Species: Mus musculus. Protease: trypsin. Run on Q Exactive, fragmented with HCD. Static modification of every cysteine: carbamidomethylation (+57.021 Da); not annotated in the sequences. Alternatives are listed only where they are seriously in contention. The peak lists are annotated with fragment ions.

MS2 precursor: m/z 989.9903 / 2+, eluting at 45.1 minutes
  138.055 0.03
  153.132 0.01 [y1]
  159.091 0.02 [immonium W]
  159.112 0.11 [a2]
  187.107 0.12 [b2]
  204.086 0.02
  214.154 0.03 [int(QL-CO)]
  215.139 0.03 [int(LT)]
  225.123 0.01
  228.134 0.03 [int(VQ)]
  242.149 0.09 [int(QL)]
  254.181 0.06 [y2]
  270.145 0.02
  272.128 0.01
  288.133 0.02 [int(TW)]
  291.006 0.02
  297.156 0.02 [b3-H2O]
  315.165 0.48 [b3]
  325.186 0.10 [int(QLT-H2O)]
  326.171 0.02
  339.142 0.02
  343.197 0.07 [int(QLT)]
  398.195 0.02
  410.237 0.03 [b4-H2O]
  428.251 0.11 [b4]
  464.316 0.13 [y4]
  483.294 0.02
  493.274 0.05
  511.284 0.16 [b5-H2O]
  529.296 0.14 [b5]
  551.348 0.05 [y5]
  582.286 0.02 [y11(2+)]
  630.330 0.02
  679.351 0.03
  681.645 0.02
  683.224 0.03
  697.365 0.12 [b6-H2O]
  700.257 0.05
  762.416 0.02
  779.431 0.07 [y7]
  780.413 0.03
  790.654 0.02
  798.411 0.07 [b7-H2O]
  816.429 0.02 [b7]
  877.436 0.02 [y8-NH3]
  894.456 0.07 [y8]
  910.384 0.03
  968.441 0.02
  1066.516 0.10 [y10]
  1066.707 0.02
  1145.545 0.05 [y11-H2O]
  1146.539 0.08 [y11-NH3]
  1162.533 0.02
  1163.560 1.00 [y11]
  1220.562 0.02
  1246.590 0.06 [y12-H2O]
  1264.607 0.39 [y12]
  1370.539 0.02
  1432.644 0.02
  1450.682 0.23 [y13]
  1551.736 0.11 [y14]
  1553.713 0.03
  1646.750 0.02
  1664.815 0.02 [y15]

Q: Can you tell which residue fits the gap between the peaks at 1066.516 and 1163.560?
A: The separation is 97.044, consistent with proline (P) at residue mass 97.053.

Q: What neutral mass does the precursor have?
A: From (m/z − 1.00728) × 2 we get 1977.966 Da.

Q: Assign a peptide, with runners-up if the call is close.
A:
1) SVQLTWTPGDDNNSPITK[+6.0201], probability 99%

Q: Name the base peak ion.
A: Ion y11 is the peak at m/z 1163.560: the last 11 residues (PGDDNNSPITK), charge 1+.

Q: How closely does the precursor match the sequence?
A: Computed m/z 989.9942, giving -4.0 ppm error.

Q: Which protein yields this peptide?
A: Neuronal cell adhesion molecule (Nrcam, Q810U4), residues 656 to 673.

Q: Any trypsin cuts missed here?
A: Missed sites: 0.